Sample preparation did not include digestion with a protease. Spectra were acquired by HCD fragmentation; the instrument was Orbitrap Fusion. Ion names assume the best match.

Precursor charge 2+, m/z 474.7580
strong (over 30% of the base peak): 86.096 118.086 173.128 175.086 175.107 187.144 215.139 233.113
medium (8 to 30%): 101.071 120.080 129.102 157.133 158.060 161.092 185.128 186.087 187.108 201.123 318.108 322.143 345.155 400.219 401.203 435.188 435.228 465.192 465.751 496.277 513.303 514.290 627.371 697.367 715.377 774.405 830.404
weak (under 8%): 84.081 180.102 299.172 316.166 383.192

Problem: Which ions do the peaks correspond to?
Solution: 118.086: y1 +V | 175.107: y2 +G | 322.143: y3 +M(+15.99) | 435.228: y4 +L | 185.128: b2 +LA | 401.203: b4 +TD | 514.290: b5 +I | 627.371: b6 +L | 774.405: b7 +M(+15.99) | 383.192: b4-H2O | 496.277: b5-H2O | 157.133: a2 | 465.751: prec-H2O++ | 86.096: immonium L/I

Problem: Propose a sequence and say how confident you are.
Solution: LATDILM(+15.99)GV (confidence 0.99)

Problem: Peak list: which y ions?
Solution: y1, y2, y3 and y4.

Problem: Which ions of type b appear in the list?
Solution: b2, b4, b5, b6 and b7.